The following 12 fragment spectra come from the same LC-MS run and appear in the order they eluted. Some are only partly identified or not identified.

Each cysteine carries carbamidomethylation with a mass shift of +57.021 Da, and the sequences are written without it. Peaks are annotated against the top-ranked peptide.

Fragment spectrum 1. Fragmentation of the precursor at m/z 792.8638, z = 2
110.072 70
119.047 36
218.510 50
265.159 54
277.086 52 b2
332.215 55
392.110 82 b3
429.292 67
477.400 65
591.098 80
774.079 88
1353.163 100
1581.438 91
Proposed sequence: M[Oxidation]EDLNTSTMEAAKK
P(correct): 0.60
Runners-up: none close

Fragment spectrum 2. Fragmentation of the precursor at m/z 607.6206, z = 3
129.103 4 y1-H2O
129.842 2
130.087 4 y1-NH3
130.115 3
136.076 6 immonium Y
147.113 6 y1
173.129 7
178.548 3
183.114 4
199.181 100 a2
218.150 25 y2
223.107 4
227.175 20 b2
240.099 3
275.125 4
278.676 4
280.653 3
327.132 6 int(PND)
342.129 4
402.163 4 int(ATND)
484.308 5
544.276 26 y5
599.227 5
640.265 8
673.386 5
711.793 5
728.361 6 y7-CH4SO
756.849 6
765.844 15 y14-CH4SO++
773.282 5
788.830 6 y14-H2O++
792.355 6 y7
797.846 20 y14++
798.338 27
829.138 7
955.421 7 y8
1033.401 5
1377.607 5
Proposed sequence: IIATNDTHYTM[Oxidation]PNDAK
P(correct): 0.90
Runners-up: none close
Modified residues: oxidation on M11; Formula: C77H121N21O28S

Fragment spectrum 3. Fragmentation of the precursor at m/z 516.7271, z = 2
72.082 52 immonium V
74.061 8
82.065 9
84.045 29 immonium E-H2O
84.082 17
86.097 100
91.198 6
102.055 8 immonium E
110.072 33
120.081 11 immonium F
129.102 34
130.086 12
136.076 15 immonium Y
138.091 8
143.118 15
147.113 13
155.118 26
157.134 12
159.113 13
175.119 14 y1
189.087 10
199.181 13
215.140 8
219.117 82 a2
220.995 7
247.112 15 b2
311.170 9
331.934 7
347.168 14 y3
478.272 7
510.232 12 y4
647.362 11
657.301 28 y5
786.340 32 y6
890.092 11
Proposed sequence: M[Oxidation]VEFYGDR
P(correct): 0.99
Runners-up: none close
Modified residues: oxidation on M1; Formula: C45H65N11O15S

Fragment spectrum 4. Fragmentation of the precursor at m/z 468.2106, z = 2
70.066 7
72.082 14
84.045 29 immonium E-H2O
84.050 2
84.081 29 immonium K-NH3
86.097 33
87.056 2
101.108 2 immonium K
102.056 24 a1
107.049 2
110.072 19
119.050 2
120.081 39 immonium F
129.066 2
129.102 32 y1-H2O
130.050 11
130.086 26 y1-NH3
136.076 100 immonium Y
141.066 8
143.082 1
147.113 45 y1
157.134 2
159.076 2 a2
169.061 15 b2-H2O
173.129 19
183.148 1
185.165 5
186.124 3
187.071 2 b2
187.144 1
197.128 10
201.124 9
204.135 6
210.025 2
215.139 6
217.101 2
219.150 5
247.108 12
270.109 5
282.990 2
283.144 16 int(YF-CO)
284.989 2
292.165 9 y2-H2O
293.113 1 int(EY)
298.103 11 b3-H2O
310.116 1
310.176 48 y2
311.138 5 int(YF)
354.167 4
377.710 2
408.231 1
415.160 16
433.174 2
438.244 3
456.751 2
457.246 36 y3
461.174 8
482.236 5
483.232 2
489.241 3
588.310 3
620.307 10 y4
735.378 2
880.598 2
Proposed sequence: EGEYFYK
P(correct): 0.99
Runners-up: none close
Modified residues: none; Formula: C45H58N8O14

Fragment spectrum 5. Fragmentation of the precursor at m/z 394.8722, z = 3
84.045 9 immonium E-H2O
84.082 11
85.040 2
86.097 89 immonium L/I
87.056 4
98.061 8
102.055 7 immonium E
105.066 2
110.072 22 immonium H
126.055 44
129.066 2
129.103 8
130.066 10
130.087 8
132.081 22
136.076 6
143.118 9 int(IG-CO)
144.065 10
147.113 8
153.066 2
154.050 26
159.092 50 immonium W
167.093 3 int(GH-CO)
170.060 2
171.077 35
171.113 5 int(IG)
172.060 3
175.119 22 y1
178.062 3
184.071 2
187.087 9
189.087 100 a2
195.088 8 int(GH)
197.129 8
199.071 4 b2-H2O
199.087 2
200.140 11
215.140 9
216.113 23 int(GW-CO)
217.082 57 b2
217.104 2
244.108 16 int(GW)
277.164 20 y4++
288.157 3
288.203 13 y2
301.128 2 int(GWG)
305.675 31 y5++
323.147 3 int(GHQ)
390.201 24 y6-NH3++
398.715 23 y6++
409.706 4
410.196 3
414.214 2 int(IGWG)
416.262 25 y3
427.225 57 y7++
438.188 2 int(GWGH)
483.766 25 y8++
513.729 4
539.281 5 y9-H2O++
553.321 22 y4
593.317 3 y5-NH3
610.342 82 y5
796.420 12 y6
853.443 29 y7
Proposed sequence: SEIGWGHQIR
P(correct): 0.99
Runners-up: none close
Modified residues: none; Formula: C52H79N17O15

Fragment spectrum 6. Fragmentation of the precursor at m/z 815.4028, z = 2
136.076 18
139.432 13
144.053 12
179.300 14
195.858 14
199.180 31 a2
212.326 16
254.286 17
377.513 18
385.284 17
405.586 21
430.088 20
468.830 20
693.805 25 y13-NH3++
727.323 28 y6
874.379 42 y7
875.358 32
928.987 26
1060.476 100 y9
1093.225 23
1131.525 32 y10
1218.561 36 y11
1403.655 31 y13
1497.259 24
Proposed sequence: IINASASVFDENHGR
P(correct): 0.90
Runners-up: none close
Modified residues: none; Formula: C69H108N22O24

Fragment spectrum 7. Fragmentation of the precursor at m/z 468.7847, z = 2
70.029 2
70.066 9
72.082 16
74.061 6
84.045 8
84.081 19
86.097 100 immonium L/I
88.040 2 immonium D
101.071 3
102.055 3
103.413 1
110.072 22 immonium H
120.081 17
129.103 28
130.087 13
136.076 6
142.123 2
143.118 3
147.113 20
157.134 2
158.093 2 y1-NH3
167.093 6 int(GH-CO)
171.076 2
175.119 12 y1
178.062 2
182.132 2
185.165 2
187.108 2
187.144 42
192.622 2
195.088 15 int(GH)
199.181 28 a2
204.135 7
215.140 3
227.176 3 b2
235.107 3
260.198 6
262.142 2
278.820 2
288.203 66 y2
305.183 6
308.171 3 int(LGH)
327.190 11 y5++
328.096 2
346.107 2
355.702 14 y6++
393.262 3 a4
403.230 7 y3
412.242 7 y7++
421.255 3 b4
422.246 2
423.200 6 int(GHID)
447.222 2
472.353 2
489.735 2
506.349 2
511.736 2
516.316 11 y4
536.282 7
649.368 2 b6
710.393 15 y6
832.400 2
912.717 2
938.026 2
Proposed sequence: LLGHIDLR
P(correct): 0.99
Runners-up: none close
Modified residues: none; Formula: C42H73N13O11

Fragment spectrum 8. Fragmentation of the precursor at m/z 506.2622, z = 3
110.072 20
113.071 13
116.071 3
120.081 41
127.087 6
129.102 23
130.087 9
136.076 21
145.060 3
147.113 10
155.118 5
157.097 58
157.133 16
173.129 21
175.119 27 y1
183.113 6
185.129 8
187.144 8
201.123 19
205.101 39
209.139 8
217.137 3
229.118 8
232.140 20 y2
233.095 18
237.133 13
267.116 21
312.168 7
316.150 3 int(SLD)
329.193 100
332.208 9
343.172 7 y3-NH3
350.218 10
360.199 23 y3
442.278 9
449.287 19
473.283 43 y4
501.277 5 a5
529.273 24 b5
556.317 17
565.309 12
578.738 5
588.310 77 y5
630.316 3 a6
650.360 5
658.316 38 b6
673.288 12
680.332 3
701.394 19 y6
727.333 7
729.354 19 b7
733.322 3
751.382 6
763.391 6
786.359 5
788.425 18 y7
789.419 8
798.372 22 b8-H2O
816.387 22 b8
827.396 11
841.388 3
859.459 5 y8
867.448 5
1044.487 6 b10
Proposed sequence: DRTGVEASLDIQGR
P(correct): 0.99
Runners-up: none close
Modified residues: none; Formula: C61H105N21O24

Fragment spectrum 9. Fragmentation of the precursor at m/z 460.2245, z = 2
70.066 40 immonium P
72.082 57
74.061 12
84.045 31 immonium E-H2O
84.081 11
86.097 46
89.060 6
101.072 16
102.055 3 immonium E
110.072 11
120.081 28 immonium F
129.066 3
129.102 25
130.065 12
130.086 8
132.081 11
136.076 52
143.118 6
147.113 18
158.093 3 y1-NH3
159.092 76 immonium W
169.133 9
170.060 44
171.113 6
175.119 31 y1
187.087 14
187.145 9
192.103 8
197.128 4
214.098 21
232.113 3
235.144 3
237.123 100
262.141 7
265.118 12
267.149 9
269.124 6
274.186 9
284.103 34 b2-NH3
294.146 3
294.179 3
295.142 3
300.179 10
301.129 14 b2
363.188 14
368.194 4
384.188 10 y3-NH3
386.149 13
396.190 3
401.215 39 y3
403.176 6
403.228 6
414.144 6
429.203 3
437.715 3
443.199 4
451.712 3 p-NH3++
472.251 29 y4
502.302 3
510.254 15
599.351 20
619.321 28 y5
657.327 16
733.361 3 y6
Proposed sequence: WNFAPER
P(correct): 0.99
Runners-up: none close
Modified residues: none; Formula: C43H58N12O11

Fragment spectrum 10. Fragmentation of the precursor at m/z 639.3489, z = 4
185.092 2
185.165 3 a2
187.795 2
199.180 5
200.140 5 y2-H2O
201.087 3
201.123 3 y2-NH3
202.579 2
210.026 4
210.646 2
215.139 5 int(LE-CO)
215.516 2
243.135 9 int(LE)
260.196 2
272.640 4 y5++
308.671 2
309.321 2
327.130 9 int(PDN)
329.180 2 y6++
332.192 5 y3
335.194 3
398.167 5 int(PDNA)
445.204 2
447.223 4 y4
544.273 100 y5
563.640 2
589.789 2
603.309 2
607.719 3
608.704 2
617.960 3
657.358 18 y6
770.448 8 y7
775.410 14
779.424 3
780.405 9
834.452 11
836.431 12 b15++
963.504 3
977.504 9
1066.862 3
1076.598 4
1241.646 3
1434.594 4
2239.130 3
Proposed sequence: VLVERLEEENKTSSGIIIPDNAK
P(correct): 0.90
Runners-up: none close
Modified residues: none; Formula: C110H188N30O39

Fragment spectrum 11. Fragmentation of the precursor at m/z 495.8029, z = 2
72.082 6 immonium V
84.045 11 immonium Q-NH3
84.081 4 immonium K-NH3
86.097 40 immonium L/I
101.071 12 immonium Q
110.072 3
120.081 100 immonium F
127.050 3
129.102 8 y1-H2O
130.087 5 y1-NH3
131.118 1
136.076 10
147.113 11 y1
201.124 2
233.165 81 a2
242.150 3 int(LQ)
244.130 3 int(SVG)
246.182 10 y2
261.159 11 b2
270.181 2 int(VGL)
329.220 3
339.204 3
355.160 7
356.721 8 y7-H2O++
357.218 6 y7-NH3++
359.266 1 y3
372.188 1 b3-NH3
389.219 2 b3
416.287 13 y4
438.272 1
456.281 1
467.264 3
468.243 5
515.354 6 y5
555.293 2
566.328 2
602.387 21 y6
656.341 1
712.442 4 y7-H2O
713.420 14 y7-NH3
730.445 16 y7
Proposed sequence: FLQSVGLVK
P(correct): 0.99
Runners-up: none close
Modified residues: none; Formula: C47H79N11O12

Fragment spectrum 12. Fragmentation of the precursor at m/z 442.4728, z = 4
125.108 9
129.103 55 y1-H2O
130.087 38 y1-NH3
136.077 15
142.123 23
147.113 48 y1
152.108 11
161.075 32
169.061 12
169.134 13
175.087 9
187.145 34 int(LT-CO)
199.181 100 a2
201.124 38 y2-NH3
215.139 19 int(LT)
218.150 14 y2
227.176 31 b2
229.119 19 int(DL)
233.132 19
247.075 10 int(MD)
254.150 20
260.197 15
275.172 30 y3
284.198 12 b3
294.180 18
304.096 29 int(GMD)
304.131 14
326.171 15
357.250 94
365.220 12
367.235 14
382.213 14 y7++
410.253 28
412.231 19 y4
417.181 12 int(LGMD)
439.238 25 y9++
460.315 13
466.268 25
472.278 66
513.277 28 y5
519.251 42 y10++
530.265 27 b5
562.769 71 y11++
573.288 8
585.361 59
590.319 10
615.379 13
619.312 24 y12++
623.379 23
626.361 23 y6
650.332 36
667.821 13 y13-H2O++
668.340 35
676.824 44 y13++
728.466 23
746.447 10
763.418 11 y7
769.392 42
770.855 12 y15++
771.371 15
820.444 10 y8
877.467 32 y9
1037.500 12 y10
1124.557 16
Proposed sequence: ILGMDLSCGGHLTHGAK
P(correct): 0.99
Runners-up: none close
Modified residues: only the fixed ones; Formula: C74H123N23O23S2

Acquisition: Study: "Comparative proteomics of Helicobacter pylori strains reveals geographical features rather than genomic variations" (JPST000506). Recorded for this sample: organism: Helicobacter pylori. The protease used was trypsin.